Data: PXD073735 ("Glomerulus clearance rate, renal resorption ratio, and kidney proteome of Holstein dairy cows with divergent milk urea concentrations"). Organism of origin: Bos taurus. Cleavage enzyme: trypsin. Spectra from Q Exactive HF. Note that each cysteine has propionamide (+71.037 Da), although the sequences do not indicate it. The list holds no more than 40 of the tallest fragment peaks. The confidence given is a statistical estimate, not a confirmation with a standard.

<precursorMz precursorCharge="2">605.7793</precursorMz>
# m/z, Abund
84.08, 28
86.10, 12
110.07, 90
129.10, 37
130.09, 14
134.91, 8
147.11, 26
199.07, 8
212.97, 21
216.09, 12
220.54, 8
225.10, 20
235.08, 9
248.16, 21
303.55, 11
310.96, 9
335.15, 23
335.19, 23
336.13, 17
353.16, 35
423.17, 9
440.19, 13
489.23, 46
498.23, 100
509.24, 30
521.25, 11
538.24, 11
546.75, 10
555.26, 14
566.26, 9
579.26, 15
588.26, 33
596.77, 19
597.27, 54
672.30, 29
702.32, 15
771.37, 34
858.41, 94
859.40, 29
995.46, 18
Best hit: TNHSVYCSTK
Confidence: 99%
Molecular formula: C50H79N15O18S
Calculated monoisotopic mass: 1209.5448 Da
Error: -0.6 ppm
Bonds covered: 9 of 9
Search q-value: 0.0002
Protein: L-xylulose reductase (DCXR, Q1JP75)
Residues: 144-153
Precursor neutral mass: 1209.544 Da
Termini: one end was not made by the enzyme
Order not shown by the fragments: none
Annotation: imm(K-NH3) at 84.08, imm(H) at 110.07, y1-H2O at 129.10, y1-NH3 at 130.09, y1 at 147.11, b2-NH3 at 199.07, b2 at 216.09, int. HS at 225.10, y2 at 248.16, b3-H2O at 335.15, y3 at 335.19, b3-NH3 at 336.13, b3 at 353.16, b4 at 440.19, y8-H2O++ at 489.23, y8++ at 498.23, y4 at 509.24, b5-H2O at 521.25, y9-NH3++ at 546.75, y9++ at 555.26, precursor-H2O++ at 596.77, precursor-NH3++ at 597.27, y5 at 672.30, b6 at 702.32, y6 at 771.37, y7 at 858.41, y8 at 995.46